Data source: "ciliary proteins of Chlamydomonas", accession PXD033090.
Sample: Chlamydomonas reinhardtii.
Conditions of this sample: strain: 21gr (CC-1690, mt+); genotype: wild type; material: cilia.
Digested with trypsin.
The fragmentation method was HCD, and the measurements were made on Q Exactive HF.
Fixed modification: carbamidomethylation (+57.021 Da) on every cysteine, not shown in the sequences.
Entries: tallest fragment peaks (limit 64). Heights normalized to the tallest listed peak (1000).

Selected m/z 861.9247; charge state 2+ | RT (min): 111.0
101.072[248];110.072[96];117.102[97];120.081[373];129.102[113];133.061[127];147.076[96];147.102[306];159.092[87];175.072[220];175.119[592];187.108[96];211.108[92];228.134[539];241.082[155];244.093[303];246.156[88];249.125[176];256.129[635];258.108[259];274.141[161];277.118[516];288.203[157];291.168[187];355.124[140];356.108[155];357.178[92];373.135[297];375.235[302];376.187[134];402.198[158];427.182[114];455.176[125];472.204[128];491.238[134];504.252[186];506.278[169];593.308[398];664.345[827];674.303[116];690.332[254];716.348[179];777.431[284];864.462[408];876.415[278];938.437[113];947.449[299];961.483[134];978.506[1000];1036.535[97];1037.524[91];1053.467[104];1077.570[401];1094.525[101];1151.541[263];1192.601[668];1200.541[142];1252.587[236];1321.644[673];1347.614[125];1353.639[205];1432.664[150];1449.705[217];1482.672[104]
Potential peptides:
  SSVQEDVNSIASMSLR | very high, 99%
PTMs: none
Formula: C69H119N21O28S
Precursor mass error: +5.5 ppm
Explained intensity: 62%
Cleavages seen: 14 of 15
Protein: Uncharacterized protein (CHLRE_01g025400v5, A0A2K3E6E5)
Order not fixed by the main ion series: none
Peak identities: 978.506 [y9] | 664.345 [y6] | 1321.644 [y12] | 1192.601 [y11] | 256.129 [b3-H2O] | 175.119 [y1] | 228.134 [int VQ] | 864.462 [y8] | 1077.570 [y10] | 593.308 [y5] | 375.235 [y3] | 373.135 [int QED] | 777.431 [y7] | 258.108 [int QE] | 101.072 [imm. Q] | 175.072 [b2] | 1449.705 [y13] | 716.348 [y13-H2O^2] | 506.278 [y4] | 274.141 [b3] | 402.198 [b4] | 288.203 [y2] | 1432.664 [y13-NH3] | 1200.541 [b12-NH3] | 355.124 [int QED-H2O] | 961.483 [y9-NH3] | 472.204 [int VQED] | 147.076 [a2] | 187.108 [int SV] | 357.178 [int VQE]